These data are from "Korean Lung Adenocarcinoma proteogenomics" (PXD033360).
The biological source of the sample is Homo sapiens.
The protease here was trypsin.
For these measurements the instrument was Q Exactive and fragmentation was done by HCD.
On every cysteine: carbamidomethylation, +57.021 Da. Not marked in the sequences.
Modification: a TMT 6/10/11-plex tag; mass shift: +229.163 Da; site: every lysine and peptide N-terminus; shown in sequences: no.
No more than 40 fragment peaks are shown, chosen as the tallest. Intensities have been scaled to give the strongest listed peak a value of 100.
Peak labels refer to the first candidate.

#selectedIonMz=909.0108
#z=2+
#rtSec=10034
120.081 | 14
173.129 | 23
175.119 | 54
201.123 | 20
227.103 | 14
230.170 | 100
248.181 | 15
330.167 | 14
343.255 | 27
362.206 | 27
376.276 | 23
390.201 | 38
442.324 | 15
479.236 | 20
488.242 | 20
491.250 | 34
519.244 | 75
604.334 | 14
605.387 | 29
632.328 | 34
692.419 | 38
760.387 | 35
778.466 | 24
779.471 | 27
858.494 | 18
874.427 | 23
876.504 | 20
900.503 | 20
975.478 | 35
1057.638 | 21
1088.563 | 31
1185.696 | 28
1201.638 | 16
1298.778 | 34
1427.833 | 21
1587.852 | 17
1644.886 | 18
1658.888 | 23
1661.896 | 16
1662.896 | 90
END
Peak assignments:
mz,ion
175.119,y1
1057.638,y9
1185.696,y10
1298.778,y11
1427.833,y12
390.201,b1
519.244,b2
632.328,b3
760.387,b4
874.427,b5
975.478,b6
1088.563,b7
1201.638,b8
362.206,a1
491.250,a2
604.334,a3
900.503,parent-17^2+
230.170,whole tag
Candidate sequences:
- CEIQNTLINTLIR [secure, 99%]
Formula: C75[13C]4H138N21[15N]O24S
Error: -0.5 ppm
Taxon: Homo sapiens
Measured neutral mass: 1816.007 Da
Stretches of unproven order: N9-I12